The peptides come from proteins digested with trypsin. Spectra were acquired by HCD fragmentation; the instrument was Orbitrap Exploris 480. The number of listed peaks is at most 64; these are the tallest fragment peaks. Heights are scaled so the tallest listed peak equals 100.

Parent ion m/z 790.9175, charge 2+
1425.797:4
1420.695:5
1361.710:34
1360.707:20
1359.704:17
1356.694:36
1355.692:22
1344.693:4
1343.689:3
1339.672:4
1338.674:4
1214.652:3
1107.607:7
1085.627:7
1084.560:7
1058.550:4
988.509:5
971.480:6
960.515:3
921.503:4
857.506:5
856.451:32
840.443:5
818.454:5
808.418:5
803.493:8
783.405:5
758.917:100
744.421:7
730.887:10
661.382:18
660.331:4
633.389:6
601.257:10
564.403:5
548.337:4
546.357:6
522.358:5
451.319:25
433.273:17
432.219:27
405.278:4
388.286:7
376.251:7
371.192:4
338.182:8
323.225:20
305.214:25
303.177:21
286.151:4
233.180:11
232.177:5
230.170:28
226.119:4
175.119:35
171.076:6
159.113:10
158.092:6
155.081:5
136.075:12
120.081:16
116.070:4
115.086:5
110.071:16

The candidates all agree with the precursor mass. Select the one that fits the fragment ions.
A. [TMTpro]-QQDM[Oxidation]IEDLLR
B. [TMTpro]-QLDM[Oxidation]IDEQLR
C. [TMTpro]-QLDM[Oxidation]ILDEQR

Final answer: C, [TMTpro]-QLDM[Oxidation]ILDEQR. Matched b and y ions stand at 2 for A, 7 for B and 9 for C.

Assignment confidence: near certain, 99%
Fragment matches:
  175.119 y(1)
  303.177 y(2)
  432.219 y(3)
  660.331 y(5)
  433.273 b(1)
  546.357 b(2)
  661.382 b(3)
  808.418 b(4)
  921.503 b(5)
  158.092 y(1)-NH3
  286.151 y(2)-NH3
  856.451 y(7)-CH4SO
  971.480 y(8)-CH4SO
  1084.560 y(9)-CH4SO
  744.421 b(4)-CH4SO
  857.506 b(5)-CH4SO
  1214.652 b(8)-CH4SO
  405.278 a(1)
  633.389 a(3)
  758.917 parent-CH4SO 2+
  305.214 cleaved tag